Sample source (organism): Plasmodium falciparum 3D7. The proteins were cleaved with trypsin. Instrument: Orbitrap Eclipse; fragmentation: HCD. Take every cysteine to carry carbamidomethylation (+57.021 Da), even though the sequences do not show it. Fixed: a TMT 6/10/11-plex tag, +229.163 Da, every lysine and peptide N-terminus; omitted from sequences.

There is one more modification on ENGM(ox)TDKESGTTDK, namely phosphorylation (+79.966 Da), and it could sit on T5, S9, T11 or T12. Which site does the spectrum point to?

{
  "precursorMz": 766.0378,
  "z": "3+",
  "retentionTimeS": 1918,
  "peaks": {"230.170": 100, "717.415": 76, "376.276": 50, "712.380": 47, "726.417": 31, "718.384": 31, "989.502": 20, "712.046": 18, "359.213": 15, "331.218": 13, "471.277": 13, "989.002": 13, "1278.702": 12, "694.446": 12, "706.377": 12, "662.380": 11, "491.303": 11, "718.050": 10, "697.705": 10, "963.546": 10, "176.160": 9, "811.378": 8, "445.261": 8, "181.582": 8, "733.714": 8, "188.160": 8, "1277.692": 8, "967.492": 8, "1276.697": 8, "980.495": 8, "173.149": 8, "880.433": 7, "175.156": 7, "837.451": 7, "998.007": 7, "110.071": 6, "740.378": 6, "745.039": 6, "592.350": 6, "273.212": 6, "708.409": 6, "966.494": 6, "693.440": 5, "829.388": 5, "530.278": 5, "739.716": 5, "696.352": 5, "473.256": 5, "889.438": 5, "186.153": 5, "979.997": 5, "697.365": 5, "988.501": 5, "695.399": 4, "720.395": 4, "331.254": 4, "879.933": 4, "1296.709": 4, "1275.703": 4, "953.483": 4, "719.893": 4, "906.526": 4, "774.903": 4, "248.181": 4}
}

Ion evidence (y8++ at 662.380, y6 at 837.451 and y7 at 966.494) fits T5, not S9. Fits T5, not T11: y8++ at 662.380, y6 at 837.451 and y7 at 966.494. T5 accounts for y3 at 592.350, y8++ at 662.380 and y6 at 837.451, which T12 cannot do. Site: T5. Peptide: ENGM(ox)T(ph)DKESGTTDK.

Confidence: almost certain, 99%
Ions assigned: 230.170 is tag ion | 376.276 is y1 | 359.213 is b1 | 331.218 is a1 | 662.380 is y8++ | 491.303 is y2 | 445.261 is a2 | 837.451 is y6 | 592.350 is y3 | 966.494 is y7 | 530.278 is b3 | 473.256 is b2 | 720.395 is y9++ M+1 | 719.893 is y9++